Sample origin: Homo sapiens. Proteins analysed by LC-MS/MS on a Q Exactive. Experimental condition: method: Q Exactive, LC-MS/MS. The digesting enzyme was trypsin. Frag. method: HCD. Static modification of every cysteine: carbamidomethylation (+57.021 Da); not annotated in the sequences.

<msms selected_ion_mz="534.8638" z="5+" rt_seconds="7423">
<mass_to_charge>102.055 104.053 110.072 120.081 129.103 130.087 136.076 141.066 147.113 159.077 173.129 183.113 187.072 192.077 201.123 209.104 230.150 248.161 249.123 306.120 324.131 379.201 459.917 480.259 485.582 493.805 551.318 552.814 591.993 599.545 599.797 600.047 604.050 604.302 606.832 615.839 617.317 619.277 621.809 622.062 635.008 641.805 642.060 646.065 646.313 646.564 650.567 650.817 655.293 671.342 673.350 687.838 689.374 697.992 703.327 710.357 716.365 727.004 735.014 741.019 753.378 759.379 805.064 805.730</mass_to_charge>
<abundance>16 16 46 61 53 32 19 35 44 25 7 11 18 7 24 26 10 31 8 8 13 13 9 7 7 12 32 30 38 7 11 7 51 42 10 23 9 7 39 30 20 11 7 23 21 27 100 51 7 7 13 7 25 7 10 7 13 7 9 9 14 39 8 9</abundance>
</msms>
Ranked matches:
1. ADAHEEDELRAAEEQRIQSLMTK: 0.99
Theoretical neutral mass: 2669.2715 Da
Precursor error: +4.2 ppm
Protein match: Coiled-coil domain-containing protein 93 (CCDC93, Q567U6)
Species: Homo sapiens
Measured neutral mass: 2669.283 Da
Assigned peaks: 102.06 -> imm. E, 104.05 -> imm. M, 110.07 -> imm. H, 129.10 -> y1-H2O, 130.09 -> y1-NH3, 147.11 -> y1, 159.08 -> a2, 187.07 -> b2, 230.15 -> y2-H2O, 248.16 -> y2, 324.13 -> DAH internal, 379.20 -> y3, 552.81 -> y9++, 591.99 -> y15+++, 619.28 -> b11++, 635.01 -> y16+++, 673.35 -> y17+++, 697.99 -> b18+++, 716.37 -> y18+++, 727.00 -> b19+++, 759.38 -> y19+++, 805.06 -> y20+++